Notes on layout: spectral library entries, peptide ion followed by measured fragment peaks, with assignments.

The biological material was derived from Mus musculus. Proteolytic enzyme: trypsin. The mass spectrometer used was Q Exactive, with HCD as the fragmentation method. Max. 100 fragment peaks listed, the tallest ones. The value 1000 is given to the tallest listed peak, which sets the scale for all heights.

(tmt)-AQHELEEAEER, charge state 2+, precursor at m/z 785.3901
158.118 (1000)
188.128 (438)
186.076 (366)
230.171 (304) whole tag
175.119 (287) y1
304.162 (249) y2
375.249 (236)
373.197 (178)
301.208 (174) b1
429.266 (163) b2
184.133 (143)
202.144 (126)
200.128 (123)
1413.649 (119)
329.171 (112)
273.212 (111) a1
1412.645 (110)
566.326 (108) b3
144.102 (108)
244.155 (107)
695.370 (106) b4
110.072 (93) H immonium
116.071 (93)
302.196 (83)
172.134 (82)
504.241 (82) y4
377.192 (75)
345.239 (73)
170.118 (70)
230.139 (67)
348.188 (67)
142.087 (63)
633.285 (60) y5
158.093 (58) y1-NH3
274.165 (58)
808.451 (58) b5
469.252 (57) b6 2+
533.772 (56) b7 2+
401.271 (56) a2
560.319 (55)
160.097 (52)
188.160 (52)
875.410 (49) y7
249.098 (47)
562.370 (47)
317.171 (46)
319.187 (45)
569.796 (44)
1066.536 (44) b7
228.160 (44)
218.139 (43)
333.203 (43)
319.223 (42)
937.497 (41) b6
347.219 (40)
667.375 (40) a4
242.139 (39)
158.136 (39)
102.056 (37) E immonium
404.729 (26) b5 2+
333.167 (25)
262.165 (24)
212.129 (24)
287.135 (24) y2-NH3
241.082 (24)
569.292 (23) b8 2+
271.202 (23)
539.334 (23)
357.239 (23)
226.144 (23)
1004.454 (23) y8
186.113 (22)
114.092 (22)
201.087 (22)
359.182 (22)
343.223 (21)
269.125 (21)
1266.615 (21) b9
986.437 (20) y8-H2O
1141.505 (20) y9
283.666 (20)
516.294 (20)
504.294 (19)
202.108 (19)
112.087 (19) R-NH3 immonium
329.208 (19)
312.119 (19)
538.329 (18) a3
387.248 (18)
488.331 (18)
286.152 (18) y2-H2O
301.176 (18)
564.315 (18)
267.109 (18)
476.261 (17)
532.290 (17)
1411.634 (17)
318.233 (17)
285.180 (17)
156.102 (16)
Probability: 99%

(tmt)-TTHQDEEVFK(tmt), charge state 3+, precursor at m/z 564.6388
406.709 (1000) b5 2+
523.345 (990) y2
376.276 (707) y1
230.170 (704) whole tag
110.072 (664) H immonium
432.266 (602) b2
569.324 (587) b3
271.168 (422)
293.679 (418)
398.195 (330) b5-NH3 2+
622.412 (329) y3
471.230 (327) b6 2+
541.330 (325) a3
349.195 (324) b4 2+
101.071 (303) Q immonium
331.218 (249) b1
414.255 (209) b2-H2O
388.239 (175)
120.081 (173) F immonium
535.752 (163) b7 2+
457.233 (159)
244.093 (152) internal-QD
285.166 (142) b3 2+
751.455 (128) y4
367.270 (127)
525.299 (124)
226.082 (120)
227.066 (109) internal-DE-H2O
241.082 (108) internal-EE-H2O
462.717 (106) b6-NH3 2+
404.270 (105) a2
551.314 (103) b3-H2O
102.055 (97) E immonium
249.155 (89)
362.203 (84)
111.056 (81)
259.092 (77) internal-EE
497.303 (75)
335.198 (75)
176.160 (74)
880.498 (74) y5
356.109 (73) internal-DEE-H2O
812.410 (73) b5
448.720 (71)
527.240 (71) b7-NH3 2+
316.167 (68)
245.077 (68) internal-DE
263.153 (65)
697.384 (65) b4
355.124 (65) internal-QDE-H2O
173.150 (63)
733.442 (60) y4-H2O
768.939 (60)
181.061 (58)
188.160 (58)
366.881 (58)
303.223 (56) a1
995.520 (56) y6
484.168 (55)
397.705 (49) b5-H2O 2+
175.156 (48)
586.350 (48)
183.113 (46)
287.192 (46)
374.119 (45) internal-DEE
961.466 (44)
513.245 (44)
248.181 (42)
158.118 (41)
512.749 (41)
431.281 (40)
175.119 (40)
862.486 (37) y5-H2O
370.228 (36)
163.060 (36)
521.754 (36)
186.153 (35)
359.249 (34) y1-NH3
217.082 (33) internal-DE-CO
240.150 (33)
338.098 (33)
373.135 (31) internal-QDE
522.344 (31)
199.071 (31)
462.224 (31) b6-H2O 2+
155.081 (30)
188.128 (30)
386.260 (30)
348.900 (28)
239.114 (28) internal-TH
209.056 (27)
402.883 (27)
229.167 (27)
262.163 (27)
1070.494 (26) b7
531.296 (26)
402.255 (26)
201.123 (26)
481.310 (26)
198.087 (25)
Probability: 99%

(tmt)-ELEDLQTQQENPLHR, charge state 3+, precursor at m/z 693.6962
716.367 (1000) b4
110.072 (432) H immonium
230.171 (400) whole tag
175.119 (355) y1
522.316 (263) y4
829.452 (220) b5
376.276 (200)
601.341 (178) b3
359.213 (168) b1
636.359 (162) y5
472.297 (158) b2
101.072 (157) Q immonium
312.178 (142) y2
986.500 (122)
212.103 (109) internal-NP
957.510 (108) b6
893.460 (104) y7
765.401 (93) y6
657.377 (78)
447.314 (74)
562.285 (74)
424.767 (74)
195.077 (72)
240.098 (70) internal-QE-H2O
561.358 (68)
230.114 (67) internal-QT
664.404 (66)
252.146 (57)
102.056 (53) E immonium
857.458 (51)
860.510 (51)
201.124 (49) internal-DL-CO
876.436 (49) y7-NH3
331.218 (47) a1
1123.570 (46) y9 isotope
295.153 (45) y2-NH3
474.241 (45)
158.093 (44) y1-NH3
213.087 (43)
731.463 (43)
698.352 (42) b4-H2O
167.082 (41)
119.082 (40)
619.332 (40) y5-NH3
1122.570 (38) y9
848.526 (38)
573.346 (37) a3
505.286 (37) y4-NH3
660.428 (36)
116.071 (35)
323.136 (34) internal-ENP-H2O
891.011 (34)
1021.517 (34) y8
846.475 (33)
175.157 (32)
241.082 (32)
188.160 (32)
273.176 (32)
343.255 (32)
1005.495 (32) y8-NH3 isotope
489.361 (32)
728.414 (31)
194.093 (31)
959.501 (31)
249.099 (30)
715.366 (30)
414.293 (29)
341.146 (28) internal-ENP
267.109 (28)
186.154 (27)
1040.549 (27) b7-H2O
258.109 (27) internal-QE
1004.498 (27) y8-NH3
747.392 (26) y6-H2O
242.150 (26) internal-LQ
915.464 (26)
156.077 (26)
691.417 (26)
184.108 (26) internal-NP-CO
578.338 (26)
375.292 (25)
591.828 (25)
801.457 (25) a5
294.168 (24) y2-H2O
239.114 (24)
278.126 (23)
586.342 (23)
875.448 (23) y7-H2O
221.104 (23)
348.204 (23) internal-PLH
644.382 (22)
526.767 (22)
229.119 (22) internal-DL
640.820 (22)
209.140 (22)
245.077 (22) internal-ED
112.087 (21) R-NH3 immonium
444.304 (21) a2
676.840 (21)
140.071 (21)
Probability: 99%

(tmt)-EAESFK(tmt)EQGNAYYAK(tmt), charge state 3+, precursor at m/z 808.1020
216.123 (1000)
713.422 (655)
230.170 (396) whole tag
499.302 (360)
298.202 (205)
376.276 (154) y1
447.314 (118) y2
359.213 (110) b1
790.413 (101) b10 2+ isotope
610.376 (99) y3
559.293 (78) b3
159.066 (72)
123.117 (62)
331.218 (60) a1
789.912 (57) b10 2+
773.440 (56) y4
1015.541 (55) y7
1133.086 (53)
430.250 (50) b2
825.431 (50) b11 2+
188.160 (49)
202.108 (48)
242.139 (46)
640.351 (46) b7 2+
1124.573 (40)
907.467 (39) b12 2+ isotope
581.379 (37)
893.467 (37)
802.425 (36) prec-NH3 3+
646.326 (35) b4
626.353 (34)
810.003 (34)
844.476 (33) y5
166.159 (32)
575.831 (30) b6 2+
1024.519 (27) b14 2+ isotope
704.882 (27) b8 2+ isotope
416.227 (27)
811.937 (27)
906.961 (26) b12 2+
704.380 (26) b8 2+
933.005 (26) y12 2+ isotope
669.332 (26)
402.256 (25) a2
988.497 (24) b13 2+
176.160 (23)
175.119 (22)
811.431 (22)
175.157 (22)
173.150 (21)
690.383 (21)
1097.568 (20)
776.415 (20)
733.392 (19) b9 2+ isotope
248.181 (19)
367.260 (19)
793.393 (19) b5
525.316 (18)
810.420 (18)
459.270 (18)
186.153 (18)
561.832 (18)
1144.599 (18)
531.298 (17) a3
136.076 (17) Y immonium
102.092 (17)
958.519 (16) y6
932.507 (16) y12 2+
324.217 (16)
892.965 (16)
1272.641 (15) y9
1024.013 (15) b14 2+
1032.545 (15) y14 2+
115.039 (14)
765.397 (14) a5
1124.082 (13)
538.338 (13)
741.901 (13)
732.887 (13) b9 2+
775.913 (12)
994.530 (12)
313.244 (12)
796.754 (12)
787.795 (11)
158.130 (10)
Probability: 99%

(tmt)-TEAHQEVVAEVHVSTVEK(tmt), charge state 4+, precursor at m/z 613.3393
110.072 (1000) H immonium
230.170 (585) whole tag
376.276 (417) y1
463.232 (352) b6 2+
512.767 (325) b7 2+
124.087 (282)
792.466 (253) y5
531.298 (245) b3
505.317 (221) y2
460.260 (195) b2
326.192 (192)
398.712 (181) b5 2+
136.076 (178)
470.758 (178)
442.248 (171) b2-H2O
668.356 (164) b4
487.307 (157) y2-H2O
597.818 (154) b9 2+
562.301 (149) b8 2+
732.411 (147)
662.339 (142) b10 2+
464.283 (135)
297.682 (128)
175.119 (116)
393.233 (115)
730.433 (100)
343.195 (97)
237.135 (97) internal-VH
498.769 (95)
705.436 (95) y4
348.705 (94)
426.232 (91)
362.703 (87)
361.711 (86)
527.301 (86)
209.140 (85) internal-VH-CO
891.538 (83) y6
604.384 (83) y3
724.396 (82)
283.685 (76)
583.841 (73)
412.255 (72)
101.072 (72) Q immonium
504.337 (69)
334.682 (67) b4 2+
480.282 (66)
457.297 (64)
320.685 (63)
102.055 (63) E immonium
603.371 (63)
640.360 (60) a4
365.719 (58)
381.219 (58)
445.584 (57)
447.249 (55)
436.287 (54)
745.383 (53)
841.962 (52)
188.160 (51)
489.246 (50)
446.748 (48)
515.303 (48)
141.102 (48)
908.450 (47)
158.118 (47)
454.719 (46) b6-NH3 2+
513.303 (46)
173.149 (46)
199.108 (46)
449.235 (44)
169.097 (43)
503.302 (42) a3
593.870 (42)
536.280 (41)
653.830 (41) b10-NH3 2+
171.113 (41) internal-VA
120.081 (40)
300.155 (39) internal-VAE
843.963 (38)
343.254 (38)
447.312 (38)
633.378 (37)
571.328 (36)
582.855 (36)
209.103 (35) internal-AH
227.103 (35)
504.257 (35) b7-NH3 2+
651.382 (33)
454.247 (22)
553.789 (22) b8-NH3 2+
233.129 (22)
551.320 (21)
367.213 (21)
591.331 (21)
166.061 (21)
186.153 (21)
365.238 (21)
1029.599 (20)
245.181 (20)
1024.521 (20) b7
Probability: 99%